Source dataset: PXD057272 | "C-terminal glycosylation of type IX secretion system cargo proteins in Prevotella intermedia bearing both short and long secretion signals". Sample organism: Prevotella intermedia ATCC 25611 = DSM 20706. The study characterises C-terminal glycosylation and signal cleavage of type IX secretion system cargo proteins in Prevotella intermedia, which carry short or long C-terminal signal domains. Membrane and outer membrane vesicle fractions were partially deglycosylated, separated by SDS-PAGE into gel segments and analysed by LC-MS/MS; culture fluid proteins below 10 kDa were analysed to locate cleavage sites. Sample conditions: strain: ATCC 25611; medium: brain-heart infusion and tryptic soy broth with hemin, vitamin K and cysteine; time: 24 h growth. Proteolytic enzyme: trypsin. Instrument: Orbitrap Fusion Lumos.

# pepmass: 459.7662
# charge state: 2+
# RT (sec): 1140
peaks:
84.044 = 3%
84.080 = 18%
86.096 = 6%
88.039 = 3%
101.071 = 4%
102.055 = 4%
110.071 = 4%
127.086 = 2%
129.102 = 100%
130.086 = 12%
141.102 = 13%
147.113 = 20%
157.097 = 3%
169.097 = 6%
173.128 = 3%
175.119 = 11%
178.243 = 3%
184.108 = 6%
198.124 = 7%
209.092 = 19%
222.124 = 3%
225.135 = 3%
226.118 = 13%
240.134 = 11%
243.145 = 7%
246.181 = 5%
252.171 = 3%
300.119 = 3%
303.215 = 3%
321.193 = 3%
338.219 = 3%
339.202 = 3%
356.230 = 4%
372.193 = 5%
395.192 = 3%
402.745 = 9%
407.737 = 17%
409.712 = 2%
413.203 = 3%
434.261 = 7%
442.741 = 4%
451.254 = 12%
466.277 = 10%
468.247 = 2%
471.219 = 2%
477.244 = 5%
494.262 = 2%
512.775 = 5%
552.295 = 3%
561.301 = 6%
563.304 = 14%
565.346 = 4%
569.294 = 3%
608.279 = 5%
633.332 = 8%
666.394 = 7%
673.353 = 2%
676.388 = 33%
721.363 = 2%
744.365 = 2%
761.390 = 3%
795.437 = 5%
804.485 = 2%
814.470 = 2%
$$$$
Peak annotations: 147.113 [y1 +K]; 246.181 [y2 +V]; 434.261 [y4 +ST]; 563.304 [y5 +E]; 676.388 [y6 +L]; 804.485 [y7 +K]; 402.745 [y7^2]; 243.145 [b2 +NK]; 356.230 [b3 +L]; 673.353 [b6 +EST]; 129.102 [y1-H2O]; 130.086 [y1-NH3]; 225.135 [b2-H2O]; 226.118 [b2-NH3]; 338.219 [b3-H2O]; 339.202 [b3-NH3]; 468.247 [b4-NH3]; 451.254 [precursor-NH3^2]; 84.044 [immonium E-H2O]; 84.080 [immonium K-NH3]; 86.096 [immonium L/I]; 102.055 [immonium E]
Peptide: NKLESTVK 0.99
Calculated mass: 917.5182 Da; Explained intensity: 56%; Cleavages seen: 6 of 7; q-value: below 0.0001; Observed mass: 917.518 Da
Looks chimeric with: EKPAGTETVYKR [z=3] - 175.119 [y1]; 303.215 [y2]; 466.277 [y3]; 565.346 [y4]; 666.394 [y5]; 795.437 [y6]